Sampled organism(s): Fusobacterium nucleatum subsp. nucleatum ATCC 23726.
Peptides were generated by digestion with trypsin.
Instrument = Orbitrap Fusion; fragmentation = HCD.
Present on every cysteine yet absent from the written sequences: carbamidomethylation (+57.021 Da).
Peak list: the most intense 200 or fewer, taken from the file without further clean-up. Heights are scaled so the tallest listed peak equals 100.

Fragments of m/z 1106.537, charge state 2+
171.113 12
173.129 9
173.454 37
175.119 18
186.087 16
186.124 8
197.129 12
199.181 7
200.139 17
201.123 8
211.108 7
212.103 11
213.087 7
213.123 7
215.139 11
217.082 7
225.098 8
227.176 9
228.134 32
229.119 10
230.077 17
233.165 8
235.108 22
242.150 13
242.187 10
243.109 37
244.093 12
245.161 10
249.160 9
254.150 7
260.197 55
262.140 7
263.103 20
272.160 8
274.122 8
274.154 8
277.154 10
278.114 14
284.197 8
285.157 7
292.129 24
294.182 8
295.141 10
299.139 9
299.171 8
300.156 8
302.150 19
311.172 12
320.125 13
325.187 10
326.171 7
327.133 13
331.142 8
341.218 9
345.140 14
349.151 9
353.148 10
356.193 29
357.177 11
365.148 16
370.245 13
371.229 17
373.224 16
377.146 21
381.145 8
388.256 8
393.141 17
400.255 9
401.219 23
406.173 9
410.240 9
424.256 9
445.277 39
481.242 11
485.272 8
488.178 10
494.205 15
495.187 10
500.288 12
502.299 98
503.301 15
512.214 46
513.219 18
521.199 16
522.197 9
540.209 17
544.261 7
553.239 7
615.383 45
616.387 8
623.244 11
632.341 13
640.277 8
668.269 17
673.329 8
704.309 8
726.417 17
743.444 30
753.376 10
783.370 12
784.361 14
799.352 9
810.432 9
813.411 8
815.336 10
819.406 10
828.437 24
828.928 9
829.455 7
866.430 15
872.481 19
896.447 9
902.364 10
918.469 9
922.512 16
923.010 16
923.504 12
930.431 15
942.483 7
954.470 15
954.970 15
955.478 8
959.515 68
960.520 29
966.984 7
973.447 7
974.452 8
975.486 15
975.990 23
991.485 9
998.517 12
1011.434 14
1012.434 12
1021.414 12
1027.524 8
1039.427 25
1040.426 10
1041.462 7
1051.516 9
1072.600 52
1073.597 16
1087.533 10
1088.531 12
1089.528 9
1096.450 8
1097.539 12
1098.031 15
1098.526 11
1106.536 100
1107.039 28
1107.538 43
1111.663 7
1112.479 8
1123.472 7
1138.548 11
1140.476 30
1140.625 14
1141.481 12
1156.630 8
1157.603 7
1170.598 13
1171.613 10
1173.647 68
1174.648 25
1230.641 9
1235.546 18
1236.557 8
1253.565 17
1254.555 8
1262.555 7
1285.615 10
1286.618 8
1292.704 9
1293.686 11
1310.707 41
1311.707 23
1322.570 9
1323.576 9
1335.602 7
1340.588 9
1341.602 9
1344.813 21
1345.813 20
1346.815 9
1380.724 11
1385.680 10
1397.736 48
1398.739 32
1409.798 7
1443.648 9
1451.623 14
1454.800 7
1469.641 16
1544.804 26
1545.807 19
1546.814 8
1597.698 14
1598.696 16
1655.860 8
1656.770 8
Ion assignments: 171.113 LG internal, 173.129 LS-28 internal, 186.087 GQ internal, 197.129 TL-18 internal, 201.123 LS internal, 215.139 TL internal, 217.082 SE internal, 225.098 SH internal, 228.134 LGG internal, 230.077 DGG internal, 235.108 a2, 242.150 QL internal, 242.187 y2-18, 243.109 GGQ internal, 260.197 y2, 263.103 b2, 278.114 GGY internal, 292.129 a3, 299.171 QLG internal, 320.125 b3, 327.133 SEQ-18 internal, 345.140 SEQ internal, 349.151 a4, 356.193 QLGG internal, 370.245 y3-18, 371.229 y3-17, 377.146 b4, 388.256 y3, 393.141 DGGY internal, 406.173 GGYQ internal, 445.277 y4, 485.272 y5-17, 502.299 y5, 503.301 y5 iso1, 512.214 a5, 513.219 a5 iso1, 540.209 b5, 615.383 y6, 616.387 y6 iso1, 640.277 a6, 668.269 b6, 726.417 y7-17, 743.444 y7, 799.352 b14^2, 815.336 b7, 872.481 y8, 902.364 b8, 918.469 y16^2, 942.483 y9-17, 959.515 y9, 960.520 y9 iso1, 966.984 y18-17^2, 975.486 y18^2, 975.990 y18^2 iso1, 1011.434 a9, 1012.434 a9 iso1, 1021.414 b9-18, 1039.427 b9, 1040.426 b9 iso1, 1072.600 y10, 1073.597 y10 iso1, 1097.539 precursor-18^2, 1106.536 precursor^2, 1107.039 precursor^2 iso1, 1107.538 precursor^2 iso2, 1112.479 a10, 1140.476 b10, 1141.481 b10 iso1, 1156.630 y11-17, 1173.647 y11, 1174.648 y11 iso1, 1235.546 b11-18, 1236.557 b11-18 iso1, 1253.565 b11, 1292.704 y12-18, 1293.686 y12-17, 1310.707 y12, 1311.707 y12 iso1, 1322.570 b12-18, 1323.576 b12-18 iso1, 1340.588 b12, 1341.602 b12 iso1, 1380.724 y13-17, 1397.736 y13, 1398.739 y13 iso1, 1451.623 b13-18, 1469.641 b13, 1544.804 y14, 1545.807 y14 iso1, 1546.814 y14 iso2, 1597.698 b14, 1598.696 b14 iso1
Assignment: FDGGYQFSHTLSEQLGGQLK [very strong, 99%]
Modifications: none | Formula: C99H146N26O32 | Calculated mass: 2211.0596 Da | Intensity explained: 62% | Bond coverage: 17 of 19 | Measured neutral mass: 2211.059 Da | Order not fixed by the main ion series: F1-D2, L19-K20